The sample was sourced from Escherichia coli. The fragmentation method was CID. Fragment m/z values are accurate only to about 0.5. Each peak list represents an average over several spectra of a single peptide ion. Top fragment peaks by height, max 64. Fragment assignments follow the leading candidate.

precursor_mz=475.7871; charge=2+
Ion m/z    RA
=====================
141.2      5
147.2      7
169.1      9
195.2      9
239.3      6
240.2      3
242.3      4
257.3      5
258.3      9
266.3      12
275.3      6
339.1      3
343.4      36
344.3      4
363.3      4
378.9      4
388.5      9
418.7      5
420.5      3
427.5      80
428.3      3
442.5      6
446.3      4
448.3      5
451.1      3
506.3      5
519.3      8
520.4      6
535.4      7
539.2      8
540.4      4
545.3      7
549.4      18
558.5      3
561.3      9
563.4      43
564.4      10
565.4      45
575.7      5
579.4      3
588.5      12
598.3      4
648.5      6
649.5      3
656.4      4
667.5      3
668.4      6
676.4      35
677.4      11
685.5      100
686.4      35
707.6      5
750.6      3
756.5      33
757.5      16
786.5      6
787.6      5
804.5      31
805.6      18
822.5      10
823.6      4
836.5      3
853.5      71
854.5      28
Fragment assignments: 147.2 is y(1) +K, 275.3 is y(2) +Q, 388.5 is y(3) +L, 588.5 is y(5) +TV, 685.5 is y(6) +P, 343.4 is y(6)(2+), 756.5 is y(7) +A, 378.9 is y(7)(2+), 853.5 is y(8) +P, 427.5 is y(8)(2+), 195.2 is b(2) +PP, 266.3 is b(3) +A, 363.3 is b(4) +P, 563.4 is b(6) +TV, 676.4 is b(7) +L, 804.5 is b(8) +Q, 257.3 is y(2)-H2O, 258.3 is y(2)-NH3, 667.5 is y(6)-H2O, 446.3 is b(5)-H2O, 545.3 is b(6)-H2O, 786.5 is b(8)-H2O, 535.4 is a(6), 648.5 is a(7), 564.4 is b(6) M+1, 677.4 is b(7) M+1, 686.4 is y(6) M+1, 757.5 is y(7) M+1, 805.6 is b(8) M+1, 854.5 is y(8) M+1
Sequence: PPAPTVLQK - firm, 99%
PTMs: none
Formula: C44H75N11O12
Calculated mass: 949.5597 Da
Matched intensity: 75%
Protein match: Phosphopentomutase (deoB, P0A6K6)
Location: 237-245
Protein's organism: Escherichia coli
Residues the ladder does not order: T5-V6